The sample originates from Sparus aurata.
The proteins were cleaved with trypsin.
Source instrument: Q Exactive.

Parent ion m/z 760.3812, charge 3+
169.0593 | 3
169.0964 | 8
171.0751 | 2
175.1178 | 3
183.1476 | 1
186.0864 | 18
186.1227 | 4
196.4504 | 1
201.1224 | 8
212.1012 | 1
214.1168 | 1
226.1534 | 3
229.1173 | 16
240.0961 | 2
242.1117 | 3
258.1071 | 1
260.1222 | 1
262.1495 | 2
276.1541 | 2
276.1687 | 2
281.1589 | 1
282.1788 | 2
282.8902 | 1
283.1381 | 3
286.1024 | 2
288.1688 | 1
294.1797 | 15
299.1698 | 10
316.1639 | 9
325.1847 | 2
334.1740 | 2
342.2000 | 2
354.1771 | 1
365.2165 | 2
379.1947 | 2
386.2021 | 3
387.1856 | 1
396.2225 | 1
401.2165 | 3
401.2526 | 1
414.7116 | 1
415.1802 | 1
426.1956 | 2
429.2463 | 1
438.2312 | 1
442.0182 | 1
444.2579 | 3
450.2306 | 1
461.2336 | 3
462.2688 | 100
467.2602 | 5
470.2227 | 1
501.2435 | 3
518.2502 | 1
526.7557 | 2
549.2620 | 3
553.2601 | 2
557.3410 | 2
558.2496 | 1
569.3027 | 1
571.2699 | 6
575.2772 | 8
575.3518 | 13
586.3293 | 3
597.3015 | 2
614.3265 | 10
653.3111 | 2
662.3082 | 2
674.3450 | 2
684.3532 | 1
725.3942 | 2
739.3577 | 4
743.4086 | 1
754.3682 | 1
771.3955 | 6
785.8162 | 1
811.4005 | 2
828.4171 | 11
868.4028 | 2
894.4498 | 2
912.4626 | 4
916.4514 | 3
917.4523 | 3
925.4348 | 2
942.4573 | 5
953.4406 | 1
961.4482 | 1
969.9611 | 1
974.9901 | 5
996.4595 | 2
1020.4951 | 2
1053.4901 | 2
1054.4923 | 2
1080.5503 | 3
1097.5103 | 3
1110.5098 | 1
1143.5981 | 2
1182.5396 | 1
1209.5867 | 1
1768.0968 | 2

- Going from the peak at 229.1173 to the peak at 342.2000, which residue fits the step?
  Observed difference: 113.0827. Matching residue: leucine or isoleucine (L/I). Residue mass: 113.0841.

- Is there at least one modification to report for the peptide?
  No, nothing to report.

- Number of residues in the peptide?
  The peptide is 21 residues long.

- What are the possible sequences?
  {"VELPKEDTPAEQNGPVNGQEK": "probable, 90%"}

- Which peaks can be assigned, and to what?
  a2+: 201.1224
b2+: 229.1173
y2+: 276.1541
b3+: 342.2000
y7++: 386.2021
y3-NH3+: 387.1856
y8++: 414.7116
internal-PAEQ: 426.1956
y4+: 461.2336
internal-PKED: 470.2227
y10-H2O++: 526.7557
y5-NH3+: 558.2496
internal-PKEDT: 571.2699
y5+: 575.2772
y6+: 674.3450
precursor-H2O+++: 754.3682
y7+: 771.3955
y8+: 828.4171
b8-H2O+: 894.4498
b8+: 912.4626
y9-NH3+: 925.4348
y9+: 942.4573
y10-NH3+: 1053.4901
y10-NH3+ 13C: 1054.4923
b10+: 1080.5503
y11-NH3+: 1182.5396
b11+: 1209.5867

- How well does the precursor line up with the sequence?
  With a calculated m/z of 760.3765, the error comes to +6.2 ppm.